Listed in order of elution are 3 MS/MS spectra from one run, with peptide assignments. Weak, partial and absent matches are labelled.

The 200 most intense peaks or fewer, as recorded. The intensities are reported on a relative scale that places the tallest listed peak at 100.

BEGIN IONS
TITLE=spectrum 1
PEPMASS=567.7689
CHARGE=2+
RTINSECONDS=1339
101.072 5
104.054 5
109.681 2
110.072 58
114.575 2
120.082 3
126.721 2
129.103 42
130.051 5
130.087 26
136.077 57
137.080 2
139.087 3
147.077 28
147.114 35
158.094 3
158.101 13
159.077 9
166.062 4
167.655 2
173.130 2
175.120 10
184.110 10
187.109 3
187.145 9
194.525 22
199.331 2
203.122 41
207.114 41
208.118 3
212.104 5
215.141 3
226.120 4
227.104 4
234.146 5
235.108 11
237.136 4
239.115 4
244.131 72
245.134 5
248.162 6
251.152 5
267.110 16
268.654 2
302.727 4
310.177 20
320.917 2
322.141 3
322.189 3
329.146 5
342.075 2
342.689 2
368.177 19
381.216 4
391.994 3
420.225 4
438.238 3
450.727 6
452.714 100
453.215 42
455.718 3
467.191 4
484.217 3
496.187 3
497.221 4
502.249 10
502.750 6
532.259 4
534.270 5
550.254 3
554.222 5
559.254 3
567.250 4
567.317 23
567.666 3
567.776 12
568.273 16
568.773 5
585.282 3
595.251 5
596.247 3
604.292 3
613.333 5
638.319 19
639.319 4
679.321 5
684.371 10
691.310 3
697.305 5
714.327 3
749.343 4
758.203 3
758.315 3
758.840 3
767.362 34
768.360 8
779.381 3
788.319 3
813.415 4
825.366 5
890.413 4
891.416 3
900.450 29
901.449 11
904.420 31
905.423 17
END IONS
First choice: MVHEAEQYK [confident, 99%]
Modified residues: none; Elemental formula: C49H75N13O16S; Bonds covered: 7 of 8; Source protein: Heat shock 70 kDa protein 6 (HSPA6, P17066)
Interpreted peaks: 101.072 = imm(Q), 104.054 = imm(M), 110.072 = imm(H), 129.103 = y1-H2O, 130.087 = y1-NH3, 136.077 = imm(Y), 137.080 = imm(Y) 13C, 147.114 = y1, 203.122 = a2, 237.136 = internal-VH, 239.115 = internal-HE-CO, 267.110 = internal-HE, 310.177 = y2, 329.146 = internal-AEQ, 368.177 = b3, 420.225 = y3-H2O, 438.238 = y3, 452.714 = y7++, 453.215 = y7++ 13C, 467.191 = internal-HEAE, 497.221 = b4, 502.249 = y8++, 502.750 = y8++ 13C, 559.254 = prec-NH3++, 638.319 = y5, 639.319 = y5 13C, 697.305 = b6, 767.362 = y6, 768.360 = y6 13C, 825.366 = b7, 904.420 = y7, 905.423 = y7 13C

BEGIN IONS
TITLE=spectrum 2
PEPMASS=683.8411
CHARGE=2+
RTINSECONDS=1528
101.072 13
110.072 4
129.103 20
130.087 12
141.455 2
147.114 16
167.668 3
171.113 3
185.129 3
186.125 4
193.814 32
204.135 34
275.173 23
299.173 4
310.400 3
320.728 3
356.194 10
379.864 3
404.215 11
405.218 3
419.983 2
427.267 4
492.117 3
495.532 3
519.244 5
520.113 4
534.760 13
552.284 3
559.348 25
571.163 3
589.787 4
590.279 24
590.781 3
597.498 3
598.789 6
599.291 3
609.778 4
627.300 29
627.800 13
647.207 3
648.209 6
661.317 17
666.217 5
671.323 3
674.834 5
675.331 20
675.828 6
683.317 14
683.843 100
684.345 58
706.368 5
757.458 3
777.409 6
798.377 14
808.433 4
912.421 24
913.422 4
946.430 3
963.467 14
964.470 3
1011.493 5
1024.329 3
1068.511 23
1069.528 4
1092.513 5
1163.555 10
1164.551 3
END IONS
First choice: LGQGVNHAADQ(+0.98)AGK [confident, 99%]
Modified residues: deamidation on Q11; Elemental formula: C56H91N19O21; Bonds covered: 13 of 13; Source protein: Suprabasin (SBSN, Q6UWP8)
Interpreted peaks: 101.072 = imm(Q), 110.072 = imm(H), 129.103 = y1-H2O, 130.087 = y1-NH3, 147.114 = y1, 171.113 = b2, 186.125 = y2-H2O, 204.135 = y2, 275.173 = y3, 299.173 = b3, 356.194 = b4, 404.215 = y4, 405.218 = y4 13C, 519.244 = y5, 534.760 = y11++, 552.284 = b6-NH3, 589.787 = y12-H2O++, 590.279 = y6, 598.789 = y12++, 599.291 = y12++ 13C, 627.300 = y13++, 627.800 = y13++ 13C, 661.317 = y7, 674.834 = prec-H2O++, 675.331 = prec-NH3++, 675.828 = prec-NH3++ 13C, 683.843 = prec++, 684.345 = prec++ 13C, 706.368 = b7, 777.409 = b8, 798.377 = y8, 912.421 = y9, 913.422 = y9 13C, 963.467 = b10, 964.470 = b10 13C, 1011.493 = y10, 1068.511 = y11, 1092.513 = b11, 1163.555 = b12, 1164.551 = b12 13C

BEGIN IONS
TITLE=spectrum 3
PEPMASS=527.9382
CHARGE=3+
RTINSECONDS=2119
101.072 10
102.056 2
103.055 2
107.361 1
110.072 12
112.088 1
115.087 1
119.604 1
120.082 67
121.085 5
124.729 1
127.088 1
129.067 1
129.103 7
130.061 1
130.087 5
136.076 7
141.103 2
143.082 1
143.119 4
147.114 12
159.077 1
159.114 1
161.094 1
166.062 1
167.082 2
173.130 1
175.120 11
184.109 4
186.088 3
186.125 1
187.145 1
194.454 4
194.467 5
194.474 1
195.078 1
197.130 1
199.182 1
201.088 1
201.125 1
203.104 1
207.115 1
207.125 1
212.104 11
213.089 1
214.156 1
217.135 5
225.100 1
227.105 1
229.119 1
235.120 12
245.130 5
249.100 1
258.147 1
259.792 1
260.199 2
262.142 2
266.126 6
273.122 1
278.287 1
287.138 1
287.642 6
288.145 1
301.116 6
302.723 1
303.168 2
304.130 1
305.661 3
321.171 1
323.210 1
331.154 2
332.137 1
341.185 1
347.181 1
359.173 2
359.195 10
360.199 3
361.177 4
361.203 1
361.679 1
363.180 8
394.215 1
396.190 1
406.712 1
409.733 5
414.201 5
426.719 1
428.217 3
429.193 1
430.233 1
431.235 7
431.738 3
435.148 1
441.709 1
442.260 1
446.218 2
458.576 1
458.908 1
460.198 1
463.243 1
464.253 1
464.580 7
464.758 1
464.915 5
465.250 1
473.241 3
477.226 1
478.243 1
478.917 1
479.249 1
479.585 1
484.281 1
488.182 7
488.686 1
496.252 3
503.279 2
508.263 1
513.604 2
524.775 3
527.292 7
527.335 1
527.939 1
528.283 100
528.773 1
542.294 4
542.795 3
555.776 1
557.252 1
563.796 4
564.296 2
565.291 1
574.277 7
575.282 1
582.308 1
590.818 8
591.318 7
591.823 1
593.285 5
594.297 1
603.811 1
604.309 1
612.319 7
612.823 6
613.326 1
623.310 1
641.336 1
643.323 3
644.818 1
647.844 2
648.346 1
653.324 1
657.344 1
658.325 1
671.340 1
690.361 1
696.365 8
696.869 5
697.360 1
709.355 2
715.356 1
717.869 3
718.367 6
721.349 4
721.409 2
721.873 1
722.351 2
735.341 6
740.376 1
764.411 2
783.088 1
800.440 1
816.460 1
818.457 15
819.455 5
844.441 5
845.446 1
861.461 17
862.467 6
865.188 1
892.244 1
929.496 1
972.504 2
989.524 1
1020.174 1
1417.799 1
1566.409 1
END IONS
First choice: (+43.01)-FPNPHQPPKHPDK [leaning, 80%] / FPNPHQPPK(+43.01)HPDK [doubtful, 20%]
Source protein: Mucin-7 (MUC7, Q8TAX7)
Interpreted peaks for the leading candidate: 101.072 = imm(Q), 110.072 = imm(H), 120.082 = imm(F), 121.085 = imm(F) 13C, 129.103 = y1-H2O, 130.087 = y1-NH3, 147.114 = y1, 262.142 = y2, 323.210 = internal-PPK, 341.185 = y3-H2O, 359.195 = y3, 360.199 = y3 13C, 361.203 = y3 13C2, 363.180 = internal-PHQ, 394.215 = y10+++, 409.733 = y7++, 446.218 = internal-PNPH, 464.580 = y12+++, 464.758 = y8-H2O++, 464.915 = y12+++ 13C, 465.250 = y12+++ 13C2, 477.226 = internal-NPHQ, 478.243 = y4-H2O, 496.252 = y4, 527.939 = prec+++, 542.294 = y9++, 542.795 = y9++ 13C, 574.277 = internal-PNPHQ, 575.282 = internal-PNPHQ 13C, 582.308 = y10-NH3++, 590.818 = y10++, 591.318 = y10++ 13C, 591.823 = y10++ 13C2, 612.319 = b10++, 612.823 = b10++ 13C, 613.326 = b10++ 13C2, 647.844 = y11++, 648.346 = y11++ 13C, 696.365 = y12++, 696.869 = y12++ 13C, 709.355 = b12-H2O++, 721.409 = y6, 800.440 = y7-H2O, 818.457 = y7, 819.455 = y7 13C, 929.496 = y8-NH3

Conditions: organism=Homo sapiens. Sample conditions: material: saliva; clinical group: healthy. The protease used was trypsin. The fragments were produced by HCD.